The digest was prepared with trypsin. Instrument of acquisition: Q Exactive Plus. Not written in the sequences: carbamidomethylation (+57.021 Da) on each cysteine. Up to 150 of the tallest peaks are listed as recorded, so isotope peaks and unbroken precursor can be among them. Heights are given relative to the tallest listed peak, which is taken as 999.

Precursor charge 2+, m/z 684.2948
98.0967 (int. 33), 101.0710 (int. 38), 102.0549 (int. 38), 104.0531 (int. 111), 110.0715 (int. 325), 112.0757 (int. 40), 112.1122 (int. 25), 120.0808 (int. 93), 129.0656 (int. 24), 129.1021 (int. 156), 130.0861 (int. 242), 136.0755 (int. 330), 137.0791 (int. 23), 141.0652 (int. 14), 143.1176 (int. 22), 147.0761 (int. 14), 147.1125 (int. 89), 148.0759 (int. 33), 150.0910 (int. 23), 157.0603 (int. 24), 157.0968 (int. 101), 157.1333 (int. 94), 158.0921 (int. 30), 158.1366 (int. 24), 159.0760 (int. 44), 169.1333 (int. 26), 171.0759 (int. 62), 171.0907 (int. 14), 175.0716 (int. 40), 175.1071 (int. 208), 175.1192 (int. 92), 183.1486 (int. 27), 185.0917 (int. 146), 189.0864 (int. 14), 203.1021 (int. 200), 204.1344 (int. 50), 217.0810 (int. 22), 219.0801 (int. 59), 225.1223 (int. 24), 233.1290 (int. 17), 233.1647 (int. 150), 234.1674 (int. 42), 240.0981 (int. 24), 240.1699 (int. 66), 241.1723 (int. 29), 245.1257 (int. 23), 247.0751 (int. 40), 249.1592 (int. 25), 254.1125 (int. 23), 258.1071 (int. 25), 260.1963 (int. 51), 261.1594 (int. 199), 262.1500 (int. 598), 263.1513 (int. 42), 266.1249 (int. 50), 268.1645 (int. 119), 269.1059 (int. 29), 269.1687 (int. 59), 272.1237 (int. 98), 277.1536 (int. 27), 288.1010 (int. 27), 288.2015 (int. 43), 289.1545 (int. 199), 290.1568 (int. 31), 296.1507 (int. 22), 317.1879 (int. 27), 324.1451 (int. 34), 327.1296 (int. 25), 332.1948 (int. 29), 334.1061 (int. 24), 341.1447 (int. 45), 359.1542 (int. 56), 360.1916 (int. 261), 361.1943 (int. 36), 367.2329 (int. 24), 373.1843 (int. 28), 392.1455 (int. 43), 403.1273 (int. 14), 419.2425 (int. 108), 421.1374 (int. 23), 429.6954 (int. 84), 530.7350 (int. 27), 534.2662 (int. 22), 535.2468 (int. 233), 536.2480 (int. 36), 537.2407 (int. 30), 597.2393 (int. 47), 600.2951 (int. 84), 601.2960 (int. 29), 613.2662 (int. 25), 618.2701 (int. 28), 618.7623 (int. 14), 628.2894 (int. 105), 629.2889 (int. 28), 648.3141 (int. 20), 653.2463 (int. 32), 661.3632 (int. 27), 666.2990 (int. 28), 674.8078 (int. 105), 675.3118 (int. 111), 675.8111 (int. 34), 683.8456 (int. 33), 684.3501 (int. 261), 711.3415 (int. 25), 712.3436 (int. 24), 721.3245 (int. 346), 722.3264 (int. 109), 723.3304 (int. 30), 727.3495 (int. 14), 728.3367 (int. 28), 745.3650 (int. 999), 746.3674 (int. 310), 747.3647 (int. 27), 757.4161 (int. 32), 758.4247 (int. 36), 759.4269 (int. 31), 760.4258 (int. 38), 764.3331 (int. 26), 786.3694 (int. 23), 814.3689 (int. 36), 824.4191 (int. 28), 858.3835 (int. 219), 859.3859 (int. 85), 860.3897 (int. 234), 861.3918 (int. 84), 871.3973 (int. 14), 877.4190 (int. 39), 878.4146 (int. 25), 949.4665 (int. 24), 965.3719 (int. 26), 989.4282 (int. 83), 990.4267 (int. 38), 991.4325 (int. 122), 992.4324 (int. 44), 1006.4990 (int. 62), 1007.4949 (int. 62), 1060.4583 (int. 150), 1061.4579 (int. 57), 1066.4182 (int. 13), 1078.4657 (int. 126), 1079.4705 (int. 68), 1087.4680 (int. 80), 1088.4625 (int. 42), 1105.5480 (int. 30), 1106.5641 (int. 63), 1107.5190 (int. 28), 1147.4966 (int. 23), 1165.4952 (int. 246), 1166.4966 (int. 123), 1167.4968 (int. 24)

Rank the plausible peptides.
TTSSMDPNDMLR
Confidence: 90%

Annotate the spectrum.
745.3650 = y_6; 746.3674 = y_6 isotope; 1165.4952 = y_10; 860.3897 = y_7; 175.1071 = a_2; 203.1021 = b_2; 1060.4583 = y_9-18; 185.0917 = b_2-18; 1078.4657 = y_9; 1166.4966 = y_10 isotope; 991.4325 = y_8; 104.0531 = imm(M); 419.2425 = y_3; 272.1237 = b_3-18; 175.1192 = y_1; 861.3918 = y_7 isotope; 1079.4705 = y_9 isotope; 1061.4579 = y_9-18 isotope; 359.1542 = b_4-18; 992.4324 = y_8 isotope; 288.2015 = y_2; 158.0921 = y_1-17; 728.3367 = y_6-17; 373.1843 = y_6^2; 530.7350 = y_9-18^2; 747.3647 = y_6 2nd isotope; 327.1296 = int DPN; 334.1061 = int SMD; 1167.4968 = y_10 2nd isotope; 421.1374 = int SSMD; 534.2662 = y_4; 648.3141 = y_5; 727.3495 = y_6-18

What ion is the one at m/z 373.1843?
m/z 373.1843 is y_6^2: the last 6 residues (PNDMLR), charge 2+.

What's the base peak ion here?
The ion y_6 accounts for m/z 745.3650: the last 6 residues (PNDMLR), charge 1+.

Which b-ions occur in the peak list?
b2.